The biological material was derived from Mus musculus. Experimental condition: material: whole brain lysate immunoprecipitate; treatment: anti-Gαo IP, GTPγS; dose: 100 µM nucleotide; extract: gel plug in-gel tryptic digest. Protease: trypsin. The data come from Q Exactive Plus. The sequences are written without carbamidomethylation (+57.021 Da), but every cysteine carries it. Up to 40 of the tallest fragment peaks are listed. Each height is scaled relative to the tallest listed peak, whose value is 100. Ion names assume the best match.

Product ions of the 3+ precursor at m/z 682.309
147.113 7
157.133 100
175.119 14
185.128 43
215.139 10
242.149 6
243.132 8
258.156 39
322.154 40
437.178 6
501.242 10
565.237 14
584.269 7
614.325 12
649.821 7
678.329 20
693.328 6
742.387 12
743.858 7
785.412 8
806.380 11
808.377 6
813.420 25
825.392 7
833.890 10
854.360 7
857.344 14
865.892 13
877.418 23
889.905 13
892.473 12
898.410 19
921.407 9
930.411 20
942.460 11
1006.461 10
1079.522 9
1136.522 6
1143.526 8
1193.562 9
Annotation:
y1 175.119
y2 322.154
y3 437.178
y4 565.237
y5 678.329
y6 806.380
y7 877.418
y8 1006.461
y9 1143.526
y11(2+) 693.328
y12(2+) 743.858
y13(2+) 808.377
y14(2+) 865.892
y15(2+) 930.411
b2 185.128
b10(2+) 584.269
y2-64 258.156
y4-64 501.242
y5-64 614.325
y6-64 742.387
y7-64 813.420
y8-64 942.460
y9-64 1079.522
y10-64 1193.562
y14-64(2+) 833.890
y15-64(2+) 898.410
y15-18(2+) 921.407
a2 157.133
int(LE-28) 215.139
int(QI) 242.149
int(LE) 243.132
Sequence: ALEDETKNHEAQIQDM[Oxidation]R isolated at M+1
ID confidence: good, 90%
Formula: C82H134N26O33S
Monoisotopic mass: 2042.9327 Da
Explained intensity: 87%
Bond coverage: 14 of 16
Protein match: Myosin-10 (Myh10, Q61879)
Location: 1182-1198
Organism: Mus musculus
Stretches of unproven order: A1-L2, K7-N8